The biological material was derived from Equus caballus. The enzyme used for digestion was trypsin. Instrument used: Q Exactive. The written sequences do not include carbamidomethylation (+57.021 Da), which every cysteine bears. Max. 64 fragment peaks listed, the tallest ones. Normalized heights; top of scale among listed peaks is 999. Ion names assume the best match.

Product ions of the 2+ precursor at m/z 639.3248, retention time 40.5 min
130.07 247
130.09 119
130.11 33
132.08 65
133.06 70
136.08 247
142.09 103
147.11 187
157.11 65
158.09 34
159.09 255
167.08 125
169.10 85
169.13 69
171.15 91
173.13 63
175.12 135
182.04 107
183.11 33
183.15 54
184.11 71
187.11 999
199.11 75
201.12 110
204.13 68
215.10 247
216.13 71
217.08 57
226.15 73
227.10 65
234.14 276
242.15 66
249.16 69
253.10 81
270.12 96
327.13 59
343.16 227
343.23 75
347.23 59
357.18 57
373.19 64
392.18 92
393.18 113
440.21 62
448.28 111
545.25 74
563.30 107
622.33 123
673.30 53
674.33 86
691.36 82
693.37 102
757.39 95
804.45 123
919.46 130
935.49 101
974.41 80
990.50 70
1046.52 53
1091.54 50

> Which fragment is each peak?
130.09  y1-NH3
147.11  y1
173.13  IS-CO internal
183.11  IS-H2O internal
187.11  a2
201.12  IS internal
215.10  b2
216.13  y2-H2O
217.08  DT internal
234.14  y2
242.15  LQ internal
343.16  b3
347.23  y3
357.18  LQD internal
373.19  QML internal
448.28  y4
563.30  y5
674.33  y6-NH3
691.36  y6
804.45  y7
935.49  y8
1046.52  y9-NH3

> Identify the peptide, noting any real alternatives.
DVQMLQDTISK
Est. probability: 0.99
Competing matches: none